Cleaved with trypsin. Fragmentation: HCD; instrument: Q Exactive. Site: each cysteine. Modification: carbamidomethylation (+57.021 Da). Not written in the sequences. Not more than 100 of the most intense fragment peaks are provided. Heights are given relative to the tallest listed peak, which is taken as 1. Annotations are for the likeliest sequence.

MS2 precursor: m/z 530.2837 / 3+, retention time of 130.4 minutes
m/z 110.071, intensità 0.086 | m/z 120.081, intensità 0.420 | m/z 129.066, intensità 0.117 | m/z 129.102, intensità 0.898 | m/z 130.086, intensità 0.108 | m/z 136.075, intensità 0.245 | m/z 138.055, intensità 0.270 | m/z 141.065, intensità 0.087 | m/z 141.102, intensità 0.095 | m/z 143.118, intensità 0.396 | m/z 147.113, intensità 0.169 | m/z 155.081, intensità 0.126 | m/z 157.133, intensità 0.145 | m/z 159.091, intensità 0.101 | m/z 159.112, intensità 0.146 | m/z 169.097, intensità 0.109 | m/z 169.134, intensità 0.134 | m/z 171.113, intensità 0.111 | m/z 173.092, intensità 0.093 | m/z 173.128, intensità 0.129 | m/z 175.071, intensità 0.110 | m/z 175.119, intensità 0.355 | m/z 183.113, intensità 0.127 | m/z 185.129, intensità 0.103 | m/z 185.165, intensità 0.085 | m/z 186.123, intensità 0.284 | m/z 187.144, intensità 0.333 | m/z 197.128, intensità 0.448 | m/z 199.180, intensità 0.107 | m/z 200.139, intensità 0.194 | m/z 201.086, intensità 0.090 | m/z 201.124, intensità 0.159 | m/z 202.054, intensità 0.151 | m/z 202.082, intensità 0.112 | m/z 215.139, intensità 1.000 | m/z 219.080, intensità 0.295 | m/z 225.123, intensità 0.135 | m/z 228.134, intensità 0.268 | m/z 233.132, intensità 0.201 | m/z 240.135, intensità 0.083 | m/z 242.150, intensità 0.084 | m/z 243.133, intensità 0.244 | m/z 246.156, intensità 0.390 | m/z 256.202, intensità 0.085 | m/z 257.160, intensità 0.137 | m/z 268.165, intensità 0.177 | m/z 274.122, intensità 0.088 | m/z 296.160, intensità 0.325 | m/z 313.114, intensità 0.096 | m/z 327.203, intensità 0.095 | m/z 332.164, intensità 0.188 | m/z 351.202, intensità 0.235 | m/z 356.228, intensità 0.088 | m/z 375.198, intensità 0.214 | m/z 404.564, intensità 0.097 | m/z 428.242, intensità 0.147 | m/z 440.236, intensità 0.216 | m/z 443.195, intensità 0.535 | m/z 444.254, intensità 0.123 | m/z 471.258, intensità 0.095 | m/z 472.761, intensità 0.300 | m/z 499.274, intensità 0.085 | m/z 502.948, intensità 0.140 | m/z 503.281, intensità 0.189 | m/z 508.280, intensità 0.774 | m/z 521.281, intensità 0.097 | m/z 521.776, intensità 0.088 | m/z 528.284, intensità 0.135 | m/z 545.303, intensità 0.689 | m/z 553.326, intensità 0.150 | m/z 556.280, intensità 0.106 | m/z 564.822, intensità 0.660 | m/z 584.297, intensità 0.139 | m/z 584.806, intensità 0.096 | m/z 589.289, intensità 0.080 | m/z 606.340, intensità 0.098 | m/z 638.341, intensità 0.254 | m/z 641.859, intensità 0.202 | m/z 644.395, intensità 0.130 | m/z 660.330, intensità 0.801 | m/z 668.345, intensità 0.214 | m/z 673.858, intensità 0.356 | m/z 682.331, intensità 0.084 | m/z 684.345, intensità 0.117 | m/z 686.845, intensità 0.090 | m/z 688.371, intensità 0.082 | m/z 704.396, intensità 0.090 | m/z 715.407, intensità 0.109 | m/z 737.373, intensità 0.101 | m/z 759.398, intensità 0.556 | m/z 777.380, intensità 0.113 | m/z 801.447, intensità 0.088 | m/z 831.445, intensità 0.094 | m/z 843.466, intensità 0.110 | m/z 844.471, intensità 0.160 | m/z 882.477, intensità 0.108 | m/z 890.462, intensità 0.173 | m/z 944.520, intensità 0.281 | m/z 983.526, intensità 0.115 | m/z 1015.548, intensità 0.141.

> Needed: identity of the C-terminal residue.
Arginine (R)

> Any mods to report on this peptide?
Yes, list oxidation on M4.

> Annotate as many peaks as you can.
175.119 = y1+, 246.156 = y2+, 375.198 = y3+, 545.303 = y5+, 660.330 = y6+, 759.398 = y7+, 444.254 = y8++, 944.520 = y9+, 472.761 = y9++, 1015.548 = y10+, 508.280 = y10++, 564.822 = y11++, 638.341 = y12++, 673.858 = y13++, 243.133 = b2+, 471.258 = y4-NH3+, 499.274 = y10-H2O++, 606.340 = y12-CH4SO++, 641.859 = y13-CH4SO++, 225.123 = b2-H2O+, 296.160 = b3-H2O+, 443.195 = b4-H2O+, 556.280 = b5-H2O+, 215.139 = a2+, 129.066 = internal AG, 143.118 = internal GL-CO, 157.133 = internal LA-CO, 171.113 = internal GL, 173.092 = internal EA-CO, 185.129 = internal LA, 186.123 = internal GK, 201.086 = internal EA, 219.080 = internal AM[+15.9949], 242.150 = internal IAG, 257.160 = internal AGK, 332.164 = internal LAM[+15.9949], 356.228 = internal AGKV

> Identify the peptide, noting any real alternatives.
{"ELAM[+15.9949]IAGKVDGLEAR": "99%"}
Likely interfering peptide: DSQLCTTLDLGAHR, charge 3, m/z 529.59; its peaks: 440.236 = y4+, 668.345 = y6+, 882.477 = y8+, 983.526 = y9+